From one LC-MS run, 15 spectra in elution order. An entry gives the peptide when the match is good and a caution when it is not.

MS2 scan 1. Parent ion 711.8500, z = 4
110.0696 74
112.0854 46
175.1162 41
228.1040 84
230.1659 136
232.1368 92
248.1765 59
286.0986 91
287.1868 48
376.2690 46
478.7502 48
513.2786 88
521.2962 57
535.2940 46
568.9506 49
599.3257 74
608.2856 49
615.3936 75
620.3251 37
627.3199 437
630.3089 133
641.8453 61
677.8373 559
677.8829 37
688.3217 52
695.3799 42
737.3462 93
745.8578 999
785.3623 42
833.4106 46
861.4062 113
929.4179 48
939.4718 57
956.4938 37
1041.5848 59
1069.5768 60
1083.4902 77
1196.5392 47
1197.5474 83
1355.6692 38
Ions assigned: 175.1162 [y1], 232.1368 [y2], 630.3089 [y6], 929.4179 [y9], 1083.4902 [y11], 745.8578 [y15++], 956.4938 [b8], 478.7502 [b8++], 1069.5768 [b9], 535.2940 [b9++], 620.3251 [b11++], 677.8373 [b12++], 688.3217 [y14-H2O++], 737.3462 [y15-NH3++], 939.4718 [b8-NH3], 1041.5848 [a9], 286.0986 [internal P(+15.99)GD], 112.0854 [immonium R-NH3], 230.1659 [cleaved tag]
Best hit: (+229.16)-NGPRGTSGLP(+15.99)GDPGPRGPP(+15.99)GEP(+15.99)GVEGR (confidence 40%)

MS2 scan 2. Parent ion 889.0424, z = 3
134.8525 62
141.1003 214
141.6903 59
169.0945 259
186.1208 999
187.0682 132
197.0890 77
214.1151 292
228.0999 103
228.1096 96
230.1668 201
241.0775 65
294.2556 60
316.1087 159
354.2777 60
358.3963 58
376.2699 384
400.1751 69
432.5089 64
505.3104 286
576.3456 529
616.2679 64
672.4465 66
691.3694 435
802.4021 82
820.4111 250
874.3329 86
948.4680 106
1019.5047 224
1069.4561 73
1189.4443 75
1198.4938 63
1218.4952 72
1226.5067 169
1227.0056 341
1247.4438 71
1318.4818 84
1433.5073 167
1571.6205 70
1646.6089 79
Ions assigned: 376.2699 [y1], 505.3104 [y2], 576.3456 [y3], 691.3694 [y4], 820.4111 [y5], 948.4680 [y6], 1019.5047 [y7], 1226.5067 [y20++], 214.1151 [b2], 400.1751 [b4], 1646.6089 [b15], 802.4021 [y5-H2O], 197.0890 [b2-NH3], 186.1208 [a2], 187.0682 [internal GE], 316.1087 [internal GEE], 230.1668 [cleaved tag], 1227.0056 [y20++ isotope]
Best hit: NVGEEEDEERGSAEDAQEDAEK(+229.16) (confidence 90%)
Precursor error: -15.7 ppm; Protein's organism: Mus musculus

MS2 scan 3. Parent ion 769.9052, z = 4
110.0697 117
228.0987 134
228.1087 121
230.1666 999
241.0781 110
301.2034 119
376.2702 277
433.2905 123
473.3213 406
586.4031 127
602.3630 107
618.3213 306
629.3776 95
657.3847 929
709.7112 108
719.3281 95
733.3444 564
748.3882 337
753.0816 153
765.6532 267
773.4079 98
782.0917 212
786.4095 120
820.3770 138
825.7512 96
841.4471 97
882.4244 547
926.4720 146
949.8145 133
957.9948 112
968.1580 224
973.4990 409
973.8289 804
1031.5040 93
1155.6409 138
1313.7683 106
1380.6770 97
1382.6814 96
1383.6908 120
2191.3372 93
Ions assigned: 376.2702 [y1], 473.3213 [y2], 602.3630 [y3], 1313.7683 [y8], 657.3847 [y8++], 753.0816 [y15+++], 782.0917 [y16+++], 301.2034 [b1], 618.3213 [b4], 733.3444 [b5], 820.3770 [b6], 882.4244 [b13++], 825.7512 [b18+++], 765.6532 [p-NH3++++], 230.1666 [cleaved tag]
Best hit: (+229.16)-ATTDN(+0.98)SPSSK(+229.16)AEDGPAK(+229.16)EEPK(+229.16) (confidence 90%)
Precursor error: -15.1 ppm; Protein's organism: Mus musculus

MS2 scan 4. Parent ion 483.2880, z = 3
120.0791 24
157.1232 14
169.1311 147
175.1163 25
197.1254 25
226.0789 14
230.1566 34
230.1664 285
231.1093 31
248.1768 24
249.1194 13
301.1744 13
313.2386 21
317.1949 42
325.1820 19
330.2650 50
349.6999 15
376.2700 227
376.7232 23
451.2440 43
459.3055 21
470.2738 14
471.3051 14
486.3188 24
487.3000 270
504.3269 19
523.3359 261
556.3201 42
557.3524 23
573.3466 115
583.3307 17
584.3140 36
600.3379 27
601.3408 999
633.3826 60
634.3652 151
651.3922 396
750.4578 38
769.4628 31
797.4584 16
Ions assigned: 376.2700 [y1], 523.3359 [y2], 651.3922 [y3], 750.4578 [y4], 487.3000 [b2], 601.3408 [b3], 301.1744 [b3++], 349.6999 [b4++], 797.4584 [b5], 633.3826 [y3-H2O], 634.3652 [y3-NH3], 470.2738 [b2-NH3], 583.3307 [b3-H2O], 584.3140 [b3-NH3], 330.2650 [a1], 459.3055 [a2], 573.3466 [a3], 769.4628 [a5], 169.1311 [internal PV-CO], 197.1254 [internal PV], 325.1820 [internal PVQ], 120.0791 [immonium F], 230.1664 [cleaved tag]
Best hit: K(+229.16)ENPVQFK(+229.16) (confidence 50%); else (+229.16)-KENPVQFK(+229.16) (confidence 45%)
These differ only in where the modification sits.
Protein's organism: Mus musculus

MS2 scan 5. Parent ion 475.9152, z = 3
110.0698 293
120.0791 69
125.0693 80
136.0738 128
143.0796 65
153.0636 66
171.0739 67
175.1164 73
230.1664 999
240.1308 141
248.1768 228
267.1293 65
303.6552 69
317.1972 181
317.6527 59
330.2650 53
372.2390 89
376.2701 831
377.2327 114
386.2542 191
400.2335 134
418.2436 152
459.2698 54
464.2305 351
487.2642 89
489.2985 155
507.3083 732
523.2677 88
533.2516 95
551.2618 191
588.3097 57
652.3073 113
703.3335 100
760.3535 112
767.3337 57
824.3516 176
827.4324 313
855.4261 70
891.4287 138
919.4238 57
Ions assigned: no ion series assigned
Best hit: not identified

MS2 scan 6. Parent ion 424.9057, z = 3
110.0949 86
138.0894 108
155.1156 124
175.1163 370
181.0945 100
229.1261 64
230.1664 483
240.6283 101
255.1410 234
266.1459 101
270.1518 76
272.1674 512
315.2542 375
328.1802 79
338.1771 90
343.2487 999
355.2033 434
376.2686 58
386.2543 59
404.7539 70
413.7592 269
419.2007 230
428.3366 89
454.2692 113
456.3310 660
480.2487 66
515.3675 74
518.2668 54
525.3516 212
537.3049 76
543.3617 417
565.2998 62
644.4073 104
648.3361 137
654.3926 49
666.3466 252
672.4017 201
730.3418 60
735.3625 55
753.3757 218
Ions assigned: 175.1163 [y1], 272.1674 [y2], 419.2007 [y3], 518.2668 [y4], 730.3418 [y6], 343.2487 [b1], 456.3310 [b2], 543.3617 [b3], 672.4017 [b4], 255.1410 [y2-NH3], 355.2033 [y3-CH4SO], 454.2692 [y4-CH4SO], 537.3049 [y5-CH4SO], 666.3466 [y6-CH4SO], 753.3757 [y7-CH4SO], 525.3516 [b3-H2O], 654.3926 [b4-H2O], 315.2542 [a1], 428.3366 [a2], 515.3675 [a3], 644.4073 [a4], 230.1664 [cleaved tag]
Best hit: (+229.16)-LLSET(-18.01)VM(+15.99)PR (confidence 90%)
Precursor error: -12.4 ppm; Protein's organism: Mus musculus

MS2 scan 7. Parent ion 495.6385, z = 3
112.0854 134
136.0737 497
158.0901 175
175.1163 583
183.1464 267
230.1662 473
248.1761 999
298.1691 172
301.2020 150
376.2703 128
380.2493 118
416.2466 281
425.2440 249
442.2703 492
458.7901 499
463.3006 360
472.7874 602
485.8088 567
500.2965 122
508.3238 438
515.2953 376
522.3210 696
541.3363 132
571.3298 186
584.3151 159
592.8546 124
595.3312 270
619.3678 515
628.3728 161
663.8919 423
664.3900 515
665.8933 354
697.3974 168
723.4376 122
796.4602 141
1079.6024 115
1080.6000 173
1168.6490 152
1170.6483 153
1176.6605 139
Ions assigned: 175.1163 [y1], 380.2493 [y5++], 472.7874 [y8++], 541.3363 [b5], 158.0901 [y1-NH3], 112.0854 [immonium R-NH3]
Best hit: RALVTGAGK(+229.16)GIGR (confidence 40%)

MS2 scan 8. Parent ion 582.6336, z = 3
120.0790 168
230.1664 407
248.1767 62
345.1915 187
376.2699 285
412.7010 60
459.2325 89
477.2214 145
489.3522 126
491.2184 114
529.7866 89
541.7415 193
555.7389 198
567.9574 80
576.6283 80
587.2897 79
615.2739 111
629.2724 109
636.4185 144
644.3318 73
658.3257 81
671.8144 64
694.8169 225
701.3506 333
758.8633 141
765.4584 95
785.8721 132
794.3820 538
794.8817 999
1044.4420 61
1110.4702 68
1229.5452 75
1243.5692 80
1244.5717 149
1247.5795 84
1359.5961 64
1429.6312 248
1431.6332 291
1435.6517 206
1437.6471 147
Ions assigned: 376.2699 [y1], 489.3522 [y2], 636.4185 [y3], 765.4584 [y4], 644.3318 [y10++], 701.3506 [y11++], 345.1915 [b1], 459.2325 [b2], 587.2897 [b4], 658.3257 [b5], 1110.4702 [b9], 576.6283 [p-H2O+++], 120.0790 [immonium F], 230.1664 [cleaved tag]
Best hit: (+229.16)-DNAGAATEEFIK(+229.16), carrying a sodium ion in place of a proton (+21.982 Da) at an undetermined site (confidence 90%)
Protein's organism: Mus musculus

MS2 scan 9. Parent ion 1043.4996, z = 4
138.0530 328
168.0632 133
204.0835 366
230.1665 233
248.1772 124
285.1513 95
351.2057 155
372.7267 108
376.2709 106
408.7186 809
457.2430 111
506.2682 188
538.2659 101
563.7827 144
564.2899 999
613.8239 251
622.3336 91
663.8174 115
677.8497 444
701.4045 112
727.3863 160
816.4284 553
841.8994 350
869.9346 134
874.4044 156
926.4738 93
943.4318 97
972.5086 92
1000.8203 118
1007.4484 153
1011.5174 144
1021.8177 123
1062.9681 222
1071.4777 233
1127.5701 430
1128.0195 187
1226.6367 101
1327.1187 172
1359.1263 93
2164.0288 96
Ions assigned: 538.2659 [y9++], 701.4045 [b4], 351.2057 [b4++], 816.4284 [b5], 408.7186 [b5++], 457.2430 [b6++], 1127.5701 [b8], 564.2899 [b8++], 1226.6367 [b9], 613.8239 [b9++], 677.8497 [b10++], 727.3863 [b11++], 869.9346 [b14++], 926.4738 [b15++], 506.2682 [y9-CH4SO++], 285.1513 [internal GNL], 230.1665 [cleaved tag]
Best hit: (+229.16)-LRSDDPVDVQVNGNLIQESDNLEAEDNRAGQLNM(+15.99)R at M+1 (confidence 80%); else (+229.16)-LRSDDPVDVQVNGNLIQESDN(+0.98)LEAEDNRAGQLNM(+15.99)R (confidence 5%)
Either deamidation, or the instrument picked a heavier isotope.
Protein's organism: Mus musculus

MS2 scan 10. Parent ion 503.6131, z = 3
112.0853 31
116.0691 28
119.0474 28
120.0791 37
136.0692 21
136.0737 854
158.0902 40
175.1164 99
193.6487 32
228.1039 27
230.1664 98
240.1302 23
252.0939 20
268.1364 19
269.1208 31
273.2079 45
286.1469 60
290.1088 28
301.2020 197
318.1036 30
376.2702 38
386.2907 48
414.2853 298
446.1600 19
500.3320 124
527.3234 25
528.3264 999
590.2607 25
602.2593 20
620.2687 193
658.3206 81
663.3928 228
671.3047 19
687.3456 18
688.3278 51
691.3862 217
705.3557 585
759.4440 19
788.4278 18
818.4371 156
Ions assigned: 175.1164 [y1], 705.3557 [y6], 818.4371 [y7], 301.2020 [b1], 414.2853 [b2], 528.3264 [b3], 691.3862 [b4], 158.0902 [y1-NH3], 286.1469 [y2-NH3], 687.3456 [y6-H2O], 688.3278 [y6-NH3], 273.2079 [a1], 386.2907 [a2], 500.3320 [a3], 663.3928 [a4], 240.1302 [internal IS(-18.01)G], 290.1088 [internal S(-18.01)GY], 112.0853 [immonium R-NH3], 136.0737 [immonium Y], 230.1664 [cleaved tag]
Best hit: (+229.16)-AINYLIS(-18.01)GYQR (confidence 85%)
Precursor error: -11.6 ppm; Protein's organism: Mus musculus

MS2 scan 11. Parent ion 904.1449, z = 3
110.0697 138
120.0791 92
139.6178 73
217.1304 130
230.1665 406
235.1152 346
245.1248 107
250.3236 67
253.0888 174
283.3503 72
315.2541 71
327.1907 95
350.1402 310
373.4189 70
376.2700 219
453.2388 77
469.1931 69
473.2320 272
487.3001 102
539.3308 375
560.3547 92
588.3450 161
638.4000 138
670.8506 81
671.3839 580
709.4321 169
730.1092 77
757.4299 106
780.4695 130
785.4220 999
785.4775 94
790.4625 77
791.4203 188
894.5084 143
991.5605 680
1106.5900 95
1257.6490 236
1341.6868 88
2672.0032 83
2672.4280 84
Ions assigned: 376.2700 [y1], 539.3308 [y2], 638.4000 [y3], 709.4321 [y4], 780.4695 [y5], 894.5084 [y6], 991.5605 [y7], 1106.5900 [y8], 670.8506 [y10++], 487.3001 [b3], 588.3450 [b4], 671.3839 [b5], 785.4220 [b6], 1257.6490 [b10], 315.2541 [a1], 560.3547 [a4], 757.4299 [a6], 217.1304 [internal PF-CO], 235.1152 [internal PH], 245.1248 [internal PF], 253.0888 [internal HD], 350.1402 [internal PHD], 453.2388 [internal PNAAV], 473.2320 [internal PFLD], 110.0697 [immonium H], 120.0791 [immonium F], 230.1665 [cleaved tag]
Best hit: (+229.16)-IGSTT(-18.01)NPFLDIPHDPNAAVYK(+229.16) (confidence 80%)

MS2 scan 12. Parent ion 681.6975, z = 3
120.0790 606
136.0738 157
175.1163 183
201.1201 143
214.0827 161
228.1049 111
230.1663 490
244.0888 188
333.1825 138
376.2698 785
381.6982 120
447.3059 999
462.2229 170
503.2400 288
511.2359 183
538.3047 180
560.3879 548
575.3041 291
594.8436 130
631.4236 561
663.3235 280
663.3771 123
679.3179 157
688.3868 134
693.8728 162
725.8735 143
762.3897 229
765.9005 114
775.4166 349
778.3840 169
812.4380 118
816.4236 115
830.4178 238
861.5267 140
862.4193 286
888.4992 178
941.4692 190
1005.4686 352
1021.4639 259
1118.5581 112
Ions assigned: 376.2698 [y1], 447.3059 [y2], 560.3879 [y3], 631.4236 [y4], 679.3179 [b4], 778.3840 [b5], 1021.4639 [b7], 120.0790 [immonium F], 230.1663 [cleaved tag]
Best hit: (+229.16)-TSM(+15.99)NVNEIFMAIAK(+229.16) (confidence 85%)
Precursor error: -11.7 ppm

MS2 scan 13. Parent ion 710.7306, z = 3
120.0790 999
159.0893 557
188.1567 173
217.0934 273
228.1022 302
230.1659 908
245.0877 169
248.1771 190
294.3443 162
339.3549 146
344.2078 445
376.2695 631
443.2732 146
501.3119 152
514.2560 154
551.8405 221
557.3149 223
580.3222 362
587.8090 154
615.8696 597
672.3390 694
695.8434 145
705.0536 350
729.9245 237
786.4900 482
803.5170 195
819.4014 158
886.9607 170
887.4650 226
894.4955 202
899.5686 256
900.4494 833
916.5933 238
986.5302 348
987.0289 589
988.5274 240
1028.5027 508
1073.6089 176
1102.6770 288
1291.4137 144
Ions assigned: 376.2695 [y1], 803.5170 [y5], 916.5933 [y6], 1102.6770 [y7], 551.8405 [y7++], 615.8696 [y8++], 729.9245 [y10++], 344.2078 [b1], 443.2732 [b2], 557.3149 [b3], 672.3390 [b4], 900.4494 [b6], 1028.5027 [b7], 786.4900 [y5-NH3], 899.5686 [y6-NH3], 705.0536 [p-NH3+++], 159.0893 [immonium W], 230.1659 [cleaved tag]
Best hit: (+229.16)-NVNDLN(+0.98)QWLSALRK(+229.16) (confidence 99%)
Precursor error: -14.0 ppm; Protein's organism: Mus musculus

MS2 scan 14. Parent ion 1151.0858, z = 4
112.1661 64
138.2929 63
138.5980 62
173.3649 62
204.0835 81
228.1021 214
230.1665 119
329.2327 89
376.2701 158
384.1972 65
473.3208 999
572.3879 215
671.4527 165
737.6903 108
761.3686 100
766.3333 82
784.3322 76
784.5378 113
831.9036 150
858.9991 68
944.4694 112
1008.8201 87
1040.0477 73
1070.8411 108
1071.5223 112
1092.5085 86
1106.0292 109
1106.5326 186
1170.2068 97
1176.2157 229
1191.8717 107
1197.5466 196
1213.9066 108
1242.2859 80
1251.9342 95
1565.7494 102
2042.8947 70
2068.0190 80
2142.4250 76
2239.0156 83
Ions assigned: 376.2701 [y1], 473.3208 [y2], 572.3879 [y3], 671.4527 [y4], 784.5378 [y5], 329.2327 [b1], 761.3686 [b5], 831.9036 [b12++], 1197.5466 [b30+++], 1071.5223 [b16-H2O++], 230.1665 [cleaved tag]
Best hit: (+229.16)-VC(+57.02)GQSPPFQFREPRPM(+15.99)DELVTLEEADGGSDILLVVPK(+229.16) at M+1 (confidence 85%)
Protein's organism: Mus musculus

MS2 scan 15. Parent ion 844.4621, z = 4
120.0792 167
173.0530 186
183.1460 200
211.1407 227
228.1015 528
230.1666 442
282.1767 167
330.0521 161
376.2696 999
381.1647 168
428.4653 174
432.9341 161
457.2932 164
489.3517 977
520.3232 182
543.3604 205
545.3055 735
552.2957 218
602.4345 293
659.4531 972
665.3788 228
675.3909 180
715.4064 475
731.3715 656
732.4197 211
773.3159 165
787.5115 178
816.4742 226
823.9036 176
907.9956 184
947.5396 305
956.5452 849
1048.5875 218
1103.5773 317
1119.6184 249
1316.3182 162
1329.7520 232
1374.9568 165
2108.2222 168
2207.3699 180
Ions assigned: 376.2696 [y1], 489.3517 [y2], 602.4345 [y3], 659.4531 [y4], 787.5115 [y5], 947.5396 [y6], 1048.5875 [y7], 1119.6184 [y8], 1329.7520 [y10], 665.3788 [y10++], 543.3604 [b3], 715.4064 [b5], 956.5452 [b7], 1103.5773 [b8], 173.0530 [internal GD], 183.1460 [internal LP-CO], 211.1407 [internal LP], 282.1767 [internal PLA], 230.1666 [cleaved tag]
Best hit: (+229.16)-LSIGDQIM(+15.99)SIN(+0.98)GTSLVGLPLATC(+57.02)QGIIK(+229.16) (confidence 85%)
Precursor error: -12.2 ppm; Protein's organism: Mus musculus

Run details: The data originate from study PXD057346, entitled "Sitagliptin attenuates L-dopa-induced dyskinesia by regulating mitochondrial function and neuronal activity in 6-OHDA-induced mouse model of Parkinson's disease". The sample was prepared from Mus musculus. The study tests whether sitagliptin, an antidiabetic drug, reduces L-dopa-induced dyskinesia in a mouse model of Parkinson's disease made by unilateral 6-OHDA lesion. Lesioned mice received L-dopa with vehicle or with sitagliptin for 11 days, and striatal proteomes were compared by TMT 11-plex labelling with high-pH fractionation. The sample: run type: fraction series; material: striatum; mixed conditions: vehicle + L-dopa and sitagliptin + L-dopa; fraction: fraction 01. Enzyme used for proteolysis: trypsin. The mass spectrometer used was Orbitrap Exploris 240, with HCD as the fragmentation method.